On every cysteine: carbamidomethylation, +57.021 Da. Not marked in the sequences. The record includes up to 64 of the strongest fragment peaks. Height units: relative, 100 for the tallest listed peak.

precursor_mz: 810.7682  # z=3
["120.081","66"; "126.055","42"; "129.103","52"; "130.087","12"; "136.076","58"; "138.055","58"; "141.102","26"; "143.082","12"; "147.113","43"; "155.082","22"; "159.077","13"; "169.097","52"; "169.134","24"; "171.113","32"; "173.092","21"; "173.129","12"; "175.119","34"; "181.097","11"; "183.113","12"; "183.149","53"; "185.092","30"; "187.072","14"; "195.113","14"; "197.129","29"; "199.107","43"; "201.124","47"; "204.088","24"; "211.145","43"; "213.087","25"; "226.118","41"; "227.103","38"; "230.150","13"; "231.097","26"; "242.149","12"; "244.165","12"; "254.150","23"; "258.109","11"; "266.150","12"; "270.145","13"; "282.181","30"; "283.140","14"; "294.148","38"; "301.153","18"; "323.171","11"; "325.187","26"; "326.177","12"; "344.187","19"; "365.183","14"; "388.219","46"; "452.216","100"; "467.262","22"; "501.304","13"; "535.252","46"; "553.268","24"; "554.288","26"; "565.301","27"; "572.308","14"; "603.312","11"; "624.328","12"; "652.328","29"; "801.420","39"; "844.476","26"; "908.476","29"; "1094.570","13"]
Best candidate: LGTAAASPPAGETVISVTELISAM(ox)K
Est. probability: 0.90
Other possibilities: none in contention
Modified residues: oxidation on M24
Formula: C105H180N26O37S
Calculated mass: 2429.2723 Da
Precursor mass error: +4.3 ppm
Bonds covered: 9 of 24
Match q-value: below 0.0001
Protein match: Mitochondrial proton/calcium exchanger protein (LETM1, A0ABI7YK53)
Assignments: y1-H2O at 129.103, y1-NH3 at 130.087, y1 at 147.113, b2 at 171.113, internal-PAG at 226.118, y2-CH4SO at 230.150, a3 at 244.165, b3-H2O at 254.150, internal-AGE at 258.109, internal-PPA at 266.150, y2 at 294.148, internal-GTAA at 301.153, internal-PPAG at 323.171, b4-H2O at 325.187, y3 at 365.183, y4-CH4SO at 388.219, y4 at 452.216, b6-H2O at 467.262, y5-CH4SO at 501.304, b7-H2O at 554.288, y5 at 565.301, b7 at 572.308, y8-CH4SO at 844.476, y8 at 908.476, y10 at 1094.570

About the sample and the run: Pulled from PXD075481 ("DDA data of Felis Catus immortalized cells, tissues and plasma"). The sample was sourced from Felis catus. Sample conditions: material: brain tissue; health: healthy. The proteins were cleaved with trypsin. Precursors were fragmented using HCD; instrument: Q Exactive HF.